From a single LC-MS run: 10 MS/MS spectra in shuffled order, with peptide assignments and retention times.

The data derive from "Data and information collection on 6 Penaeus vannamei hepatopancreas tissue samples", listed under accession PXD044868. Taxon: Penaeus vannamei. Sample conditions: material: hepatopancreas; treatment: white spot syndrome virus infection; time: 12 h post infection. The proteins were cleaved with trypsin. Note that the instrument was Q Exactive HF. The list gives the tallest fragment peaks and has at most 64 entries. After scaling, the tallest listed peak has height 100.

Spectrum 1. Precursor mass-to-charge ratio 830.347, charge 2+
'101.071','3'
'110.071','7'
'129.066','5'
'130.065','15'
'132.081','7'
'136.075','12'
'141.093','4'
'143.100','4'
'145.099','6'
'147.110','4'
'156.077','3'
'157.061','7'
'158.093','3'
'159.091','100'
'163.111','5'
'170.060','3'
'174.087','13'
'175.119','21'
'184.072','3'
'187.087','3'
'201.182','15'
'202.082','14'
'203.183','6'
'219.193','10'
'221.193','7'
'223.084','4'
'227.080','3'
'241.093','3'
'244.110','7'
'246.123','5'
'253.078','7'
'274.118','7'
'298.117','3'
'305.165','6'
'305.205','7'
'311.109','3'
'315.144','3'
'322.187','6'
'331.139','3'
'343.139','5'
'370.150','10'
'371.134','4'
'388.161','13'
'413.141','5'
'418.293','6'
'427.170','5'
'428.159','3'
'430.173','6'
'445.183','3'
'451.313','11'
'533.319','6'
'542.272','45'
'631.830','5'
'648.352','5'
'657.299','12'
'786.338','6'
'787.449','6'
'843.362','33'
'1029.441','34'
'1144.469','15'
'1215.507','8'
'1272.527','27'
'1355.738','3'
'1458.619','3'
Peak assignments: 175.119: y_1 +R; 322.187: y_2 +F; 542.272: y_4 +GY; 657.299: y_5 +D; 786.338: y_6 +E; 843.362: y_7 +G; 1029.441: y_8 +W; 1144.469: y_9 +D; 1215.507: y_10 +A; 1272.527: y_11 +G; 202.082: b_2 +NS; 388.161: b_3 +W; 445.183: b_4 +G; 158.093: y_1-NH3; 184.072: b_2-H2O; 370.150: b_3-H2O; 371.134: b_3-NH3; 427.170: b_4-H2O; 428.159: b_4-NH3; 174.087: a_2; 101.071: int GA-CO; 129.066: int GA; 244.110: int WG; 246.123: int SW-CO; 274.118: int SW; 315.144: int WGA; 331.139: int SWG; 430.173: int WGAD; 136.075: immonium Y; 159.091: immonium W
Putative IDs:
* NSWGADWGEDGYFR - secure, 99%
Retention time: 47.8 min

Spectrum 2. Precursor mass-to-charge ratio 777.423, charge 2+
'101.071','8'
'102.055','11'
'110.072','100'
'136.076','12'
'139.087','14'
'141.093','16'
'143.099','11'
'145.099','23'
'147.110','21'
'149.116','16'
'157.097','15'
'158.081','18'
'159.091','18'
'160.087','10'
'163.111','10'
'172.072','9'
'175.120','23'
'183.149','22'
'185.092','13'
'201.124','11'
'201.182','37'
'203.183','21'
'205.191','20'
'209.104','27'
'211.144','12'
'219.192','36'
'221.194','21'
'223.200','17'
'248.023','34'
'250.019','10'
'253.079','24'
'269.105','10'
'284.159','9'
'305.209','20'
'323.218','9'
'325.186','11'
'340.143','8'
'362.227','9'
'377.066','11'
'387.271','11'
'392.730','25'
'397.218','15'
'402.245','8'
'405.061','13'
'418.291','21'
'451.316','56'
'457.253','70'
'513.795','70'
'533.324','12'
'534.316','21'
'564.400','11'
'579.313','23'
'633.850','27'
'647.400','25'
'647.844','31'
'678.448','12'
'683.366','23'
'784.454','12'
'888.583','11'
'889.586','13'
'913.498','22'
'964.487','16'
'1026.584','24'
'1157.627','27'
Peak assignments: 397.218: y_4; 362.227: b_1 +[iTRAQ8plex]-G; 534.316: b_3 +TA; 647.400: b_4 +I; 784.454: b_5 +H; 913.498: b_6 +E; 457.253: b_6++; 1026.584: b_7 +L; 513.795: b_7++; 1157.627: b_8 +M; 579.313: b_8++; 647.844: b_9++ +H; 683.366: b_10++ +A; 340.143: int MHA; 102.055: immonium E; 110.072: immonium H; 305.209: whole tag
Putative IDs:
* [iTRAQ8plex]-GTAIHELMHAIG - secure, 99%
Retention time: 48.4 min

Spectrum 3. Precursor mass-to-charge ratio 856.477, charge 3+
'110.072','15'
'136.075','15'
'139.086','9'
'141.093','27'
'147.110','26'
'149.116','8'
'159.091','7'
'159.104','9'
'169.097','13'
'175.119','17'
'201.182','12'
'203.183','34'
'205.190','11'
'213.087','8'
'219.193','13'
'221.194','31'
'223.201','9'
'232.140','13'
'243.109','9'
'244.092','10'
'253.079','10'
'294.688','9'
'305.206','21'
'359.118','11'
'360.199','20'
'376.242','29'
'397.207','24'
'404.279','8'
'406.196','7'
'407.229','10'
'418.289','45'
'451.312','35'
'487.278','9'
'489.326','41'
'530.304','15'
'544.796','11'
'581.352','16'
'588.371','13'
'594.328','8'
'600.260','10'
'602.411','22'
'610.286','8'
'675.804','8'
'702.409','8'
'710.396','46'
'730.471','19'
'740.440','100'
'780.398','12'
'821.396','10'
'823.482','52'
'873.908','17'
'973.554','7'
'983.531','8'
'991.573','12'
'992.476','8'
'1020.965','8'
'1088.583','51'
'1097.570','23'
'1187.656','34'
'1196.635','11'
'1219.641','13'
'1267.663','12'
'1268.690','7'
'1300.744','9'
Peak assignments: 175.119: y_1 +R; 232.140: y_2 +G; 360.199: y_3 +Q; 530.304: y_5 +GI; 740.440: y_7 +PL; 983.531: y_9 +QD; 1097.570: y_10 +N; 1196.635: y_11 +V; 1267.663: y_12 +A; 489.326: b_2 +[iTRAQ8plex]-AI; 602.411: b_3 +L; 730.471: b_4 +Q; 973.554: b_6 +NE; 1088.583: b_7 +D; 1187.656: b_8 +V; 1300.744: b_9 +I; 359.118: int NED
Putative IDs:
* [iTRAQ8plex]-AILQNEDVIAVNQDPLGIQGR - secure, 99%
Retention time: 49.4 min

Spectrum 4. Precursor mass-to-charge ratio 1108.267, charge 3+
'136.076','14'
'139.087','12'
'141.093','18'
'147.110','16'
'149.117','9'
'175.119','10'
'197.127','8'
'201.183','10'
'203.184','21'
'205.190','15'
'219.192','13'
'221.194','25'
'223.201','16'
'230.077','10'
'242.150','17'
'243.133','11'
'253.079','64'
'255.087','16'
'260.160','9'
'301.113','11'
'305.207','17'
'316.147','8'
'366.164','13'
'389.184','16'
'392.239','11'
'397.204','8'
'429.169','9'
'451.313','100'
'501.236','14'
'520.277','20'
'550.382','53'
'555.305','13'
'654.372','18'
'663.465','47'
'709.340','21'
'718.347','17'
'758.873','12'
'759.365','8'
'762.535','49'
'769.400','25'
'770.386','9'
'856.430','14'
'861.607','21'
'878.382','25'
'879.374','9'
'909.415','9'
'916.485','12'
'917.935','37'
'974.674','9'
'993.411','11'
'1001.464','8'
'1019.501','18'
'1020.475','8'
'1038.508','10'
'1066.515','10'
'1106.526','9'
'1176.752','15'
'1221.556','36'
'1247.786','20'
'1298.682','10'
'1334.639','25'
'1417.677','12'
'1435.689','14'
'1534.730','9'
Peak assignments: 451.313: y_1 +K[iTRAQ8plex]; 550.382: y_2 +V; 663.465: y_3 +L; 762.535: y_4 +V; 861.607: y_5 +V; 974.674: y_6 +L; 1176.752: y_8 +SD; 1247.786: y_9 +A; 392.239: b_1 +[iTRAQ8plex]-S; 555.305: b_2 +Y; 654.372: b_3 +V; 769.400: b_4 +D; 856.430: b_5 +S; 1019.501: b_6 +Y; 1106.526: b_7 +S; 1221.556: b_8 +D; 1334.639: b_9 +L; 1435.689: b_10 +T; 1534.730: b_11 +V; 1417.677: b_10-H2O; 230.077: int DN; 242.150: int QI; 301.113: int DNA; 316.147: int SDL; 429.169: int DNAQ; 136.076: immonium Y
Putative IDs:
* [iTRAQ8plex]-SYVDSYSDLTVDNAQIASDLVVLVK[iTRAQ8plex] - secure, 99%
Retention time: 56.0 min

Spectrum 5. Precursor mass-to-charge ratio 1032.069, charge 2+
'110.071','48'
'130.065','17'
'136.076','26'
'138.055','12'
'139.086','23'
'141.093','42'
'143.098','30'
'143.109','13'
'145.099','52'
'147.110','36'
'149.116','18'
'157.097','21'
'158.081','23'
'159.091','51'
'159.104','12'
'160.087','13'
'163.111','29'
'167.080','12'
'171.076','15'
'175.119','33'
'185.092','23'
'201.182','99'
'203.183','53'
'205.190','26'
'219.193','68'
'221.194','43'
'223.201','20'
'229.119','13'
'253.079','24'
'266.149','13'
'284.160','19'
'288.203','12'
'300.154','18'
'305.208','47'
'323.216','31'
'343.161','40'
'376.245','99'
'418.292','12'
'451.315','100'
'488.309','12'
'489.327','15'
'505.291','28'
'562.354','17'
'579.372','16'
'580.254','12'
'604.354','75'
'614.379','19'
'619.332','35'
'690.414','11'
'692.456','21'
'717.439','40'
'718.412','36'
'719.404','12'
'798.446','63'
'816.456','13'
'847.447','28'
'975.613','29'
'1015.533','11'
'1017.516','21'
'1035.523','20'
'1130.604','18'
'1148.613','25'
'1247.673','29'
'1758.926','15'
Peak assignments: 451.315: y_1 +K[iTRAQ8plex]; 614.379: y_2 +Y; 816.456: y_3 +W[Oxidation]; 376.245: b_1 +[iTRAQ8plex]-A; 505.291: b_2 +E; 619.332: b_3 +N; 718.412: b_4 +V; 847.447: b_5 +E; 1035.523: b_7 +ST; 1148.613: b_8 +L; 1247.673: b_9 +V; 798.446: y_3-H2O; 1017.516: b_7-H2O; 1130.604: b_8-H2O; 343.161: int ENV; 136.076: immonium Y; 159.091: immonium W
Putative IDs:
* [iTRAQ8plex]-AENVESTLVW[Oxidation]YK[iTRAQ8plex] - probable, 90%
Retention time: 45.6 min

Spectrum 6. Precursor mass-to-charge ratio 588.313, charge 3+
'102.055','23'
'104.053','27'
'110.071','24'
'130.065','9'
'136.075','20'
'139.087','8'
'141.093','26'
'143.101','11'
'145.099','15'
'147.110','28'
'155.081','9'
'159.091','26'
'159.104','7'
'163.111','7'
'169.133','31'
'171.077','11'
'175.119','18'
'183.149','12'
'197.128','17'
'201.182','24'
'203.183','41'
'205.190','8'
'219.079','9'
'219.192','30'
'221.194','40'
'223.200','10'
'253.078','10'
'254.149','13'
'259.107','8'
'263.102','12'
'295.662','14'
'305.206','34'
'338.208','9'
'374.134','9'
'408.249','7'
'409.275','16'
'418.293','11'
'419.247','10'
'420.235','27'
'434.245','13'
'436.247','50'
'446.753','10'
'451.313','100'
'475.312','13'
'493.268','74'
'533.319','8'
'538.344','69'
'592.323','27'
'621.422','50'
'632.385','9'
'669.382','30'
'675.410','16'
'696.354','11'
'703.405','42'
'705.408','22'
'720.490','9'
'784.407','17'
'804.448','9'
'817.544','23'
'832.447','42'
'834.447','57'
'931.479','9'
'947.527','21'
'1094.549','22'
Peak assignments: 451.313: y_1 +K[iTRAQ8plex]; 538.344: y_2 +S; 669.382: y_3 +M; 784.407: y_4 +D; 931.479: y_5 +F; 436.247: b_1 +[iTRAQ8plex]-M; 493.268: b_2 +G; 703.405: b_4 +PI; 832.447: b_5 +E; 1094.549: b_7 +FD; 408.249: a_1; 675.410: a_4; 804.448: a_5; 102.055: immonium E; 104.053: immonium M; 305.206: whole tag
Putative IDs:
* [iTRAQ8plex]-MGPIEFDMSK[iTRAQ8plex] - secure, 99%
Retention time: 45.2 min

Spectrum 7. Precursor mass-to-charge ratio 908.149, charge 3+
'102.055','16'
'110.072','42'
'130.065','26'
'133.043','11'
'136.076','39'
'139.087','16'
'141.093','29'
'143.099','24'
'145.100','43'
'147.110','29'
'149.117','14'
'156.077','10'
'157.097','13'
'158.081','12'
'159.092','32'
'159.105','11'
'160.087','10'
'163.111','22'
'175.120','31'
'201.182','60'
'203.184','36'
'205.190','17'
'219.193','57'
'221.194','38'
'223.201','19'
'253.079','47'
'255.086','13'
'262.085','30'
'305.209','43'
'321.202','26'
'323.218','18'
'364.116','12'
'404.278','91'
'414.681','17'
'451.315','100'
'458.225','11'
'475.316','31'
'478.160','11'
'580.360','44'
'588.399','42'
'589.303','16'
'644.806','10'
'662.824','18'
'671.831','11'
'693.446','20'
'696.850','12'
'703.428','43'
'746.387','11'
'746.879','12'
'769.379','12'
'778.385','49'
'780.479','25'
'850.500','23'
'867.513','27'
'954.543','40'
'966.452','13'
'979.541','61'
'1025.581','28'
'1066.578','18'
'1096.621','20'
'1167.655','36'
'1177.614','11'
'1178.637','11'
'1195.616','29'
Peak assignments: 451.315: y_1 +K[iTRAQ8plex]; 580.360: y_2 +E; 693.446: y_3 +L; 780.479: y_4 +S; 867.513: y_5 +S; 954.543: y_6 +S; 1025.581: y_7 +A; 1096.621: y_8 +A; 1167.655: y_9 +A; 404.278: b_1 +[iTRAQ8plex]-V; 475.316: b_2 +A; 588.399: b_3 +L; 703.428: b_4 +D; 850.500: b_5 +F; 979.541: b_6 +E; 1066.578: b_7 +S; 1195.616: b_8 +E; 1177.614: b_8-H2O; 364.116: int SEM[Oxidation]; 478.160: int SEM[Oxidation]N; 102.055: immonium E
Putative IDs:
* [iTRAQ8plex]-VALDFESEM[Oxidation]NVAAASSSLEK[iTRAQ8plex] - probable, 90%
Retention time: 46.7 min

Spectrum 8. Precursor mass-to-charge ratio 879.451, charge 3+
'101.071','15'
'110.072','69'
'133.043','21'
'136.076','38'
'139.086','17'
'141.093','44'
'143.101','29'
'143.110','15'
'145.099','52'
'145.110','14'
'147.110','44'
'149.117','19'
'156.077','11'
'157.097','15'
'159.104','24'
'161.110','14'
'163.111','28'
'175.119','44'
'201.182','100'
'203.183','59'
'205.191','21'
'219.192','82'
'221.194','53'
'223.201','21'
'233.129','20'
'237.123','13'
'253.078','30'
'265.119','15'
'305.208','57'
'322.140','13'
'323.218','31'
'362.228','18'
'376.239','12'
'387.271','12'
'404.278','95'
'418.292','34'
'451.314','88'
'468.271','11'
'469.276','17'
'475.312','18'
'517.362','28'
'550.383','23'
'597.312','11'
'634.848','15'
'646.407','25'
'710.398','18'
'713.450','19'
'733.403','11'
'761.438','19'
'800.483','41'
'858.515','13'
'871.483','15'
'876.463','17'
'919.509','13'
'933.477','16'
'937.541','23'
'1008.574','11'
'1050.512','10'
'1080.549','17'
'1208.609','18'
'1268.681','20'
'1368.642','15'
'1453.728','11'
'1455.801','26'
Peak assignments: 451.314: y_1 +K[iTRAQ8plex]; 550.383: y_2 +V; 713.450: y_3 +Y; 800.483: y_4 +S; 937.541: y_5 +H; 469.276: y_5++; 1008.574: y_6 +A; 1268.681: y_8 +PY; 634.848: y_8++; 404.278: b_1 +[iTRAQ8plex]-V; 517.362: b_2 +L; 646.407: b_3 +E; 761.438: b_4 +N[Deamidated]; 876.463: b_5 +D; 933.477: b_6 +G; 1080.549: b_7 +F; 1208.609: b_8 +Q; 1368.642: b_9 +C[Carbamidomethyl]; 101.071: immonium Q; 110.072: immonium H; 133.043: immonium C(cam); 136.076: immonium Y
Putative IDs:
* [iTRAQ8plex]-VLEN[Deamidated]DGFQC[Carbamidomethyl]PYAHSYVK[iTRAQ8plex] - secure, 99%
Retention time: 40.5 min

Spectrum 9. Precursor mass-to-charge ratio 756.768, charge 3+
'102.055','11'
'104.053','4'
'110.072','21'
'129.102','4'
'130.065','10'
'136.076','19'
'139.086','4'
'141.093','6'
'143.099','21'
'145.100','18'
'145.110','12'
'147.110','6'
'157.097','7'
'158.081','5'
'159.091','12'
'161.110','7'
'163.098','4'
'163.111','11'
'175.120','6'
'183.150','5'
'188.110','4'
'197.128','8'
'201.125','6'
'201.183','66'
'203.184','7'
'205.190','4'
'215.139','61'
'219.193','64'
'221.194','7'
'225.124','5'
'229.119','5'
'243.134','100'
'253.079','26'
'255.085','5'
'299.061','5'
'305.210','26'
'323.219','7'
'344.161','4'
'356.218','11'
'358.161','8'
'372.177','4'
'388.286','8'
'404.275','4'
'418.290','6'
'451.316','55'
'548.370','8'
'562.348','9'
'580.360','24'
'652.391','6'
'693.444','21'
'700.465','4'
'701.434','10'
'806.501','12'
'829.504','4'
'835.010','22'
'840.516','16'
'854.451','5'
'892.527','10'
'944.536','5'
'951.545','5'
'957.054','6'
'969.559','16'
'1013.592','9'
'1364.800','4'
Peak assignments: 451.316: y_1 +K[iTRAQ8plex]; 580.360: y_2 +E; 693.444: y_3 +L; 840.516: y_4 +F; 969.559: y_5 +E; 701.434: y_6++ +K[iTRAQ8plex]; 806.501: y_8++ +PL; 835.010: y_9++ +G; 892.527: y_10++ +D; 957.054: y_11++ +E; 1013.592: y_12++ +L; 243.134: b_2 +IE; 356.218: b_3 +L; 562.348: y_2-H2O; 951.545: y_5-H2O; 225.124: b_2-H2O; 215.139: a_2; 358.161: int LED; 372.177: int ELE; 700.465: int GPLK[iTRAQ8plex]; 102.055: immonium E
Putative IDs:
* IELEDGPLK[iTRAQ8plex]EFLEK[iTRAQ8plex] - secure, 99%
Retention time: 52.5 min

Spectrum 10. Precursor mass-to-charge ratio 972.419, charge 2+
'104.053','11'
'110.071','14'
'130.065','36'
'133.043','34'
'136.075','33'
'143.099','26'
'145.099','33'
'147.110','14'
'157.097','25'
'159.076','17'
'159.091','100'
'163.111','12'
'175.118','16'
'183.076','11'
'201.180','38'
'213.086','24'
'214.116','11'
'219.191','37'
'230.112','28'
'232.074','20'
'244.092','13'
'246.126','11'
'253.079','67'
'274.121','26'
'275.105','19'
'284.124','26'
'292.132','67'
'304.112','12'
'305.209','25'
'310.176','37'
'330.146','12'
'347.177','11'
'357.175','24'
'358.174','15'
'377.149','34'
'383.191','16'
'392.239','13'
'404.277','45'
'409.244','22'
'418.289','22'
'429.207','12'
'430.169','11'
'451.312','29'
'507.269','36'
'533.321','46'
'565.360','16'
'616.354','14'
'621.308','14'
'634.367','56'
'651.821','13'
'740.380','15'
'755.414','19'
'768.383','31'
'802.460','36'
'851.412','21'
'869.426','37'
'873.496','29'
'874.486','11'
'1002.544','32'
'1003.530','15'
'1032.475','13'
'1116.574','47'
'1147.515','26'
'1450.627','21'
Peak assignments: 292.132: y_2 +C[Carbamidomethyl]L; 392.239: b_1 +[iTRAQ8plex]-S; 507.269: b_2 +D; 621.308: b_4 +GG; 768.383: b_5 +F; 869.426: b_6 +T; 1032.475: b_7 +Y; 1147.515: b_8 +D; 1450.627: b_11 +TSD; 274.121: y_2-H2O; 851.412: b_6-H2O; 740.380: a_5; 104.053: immonium M; 133.043: immonium C(cam); 136.075: immonium Y; 305.209: whole tag
Putative IDs:
* [iTRAQ8plex]-SDGGFTYDTSDMAC[Carbamidomethyl]L - secure, 99%
Retention time: 48.0 min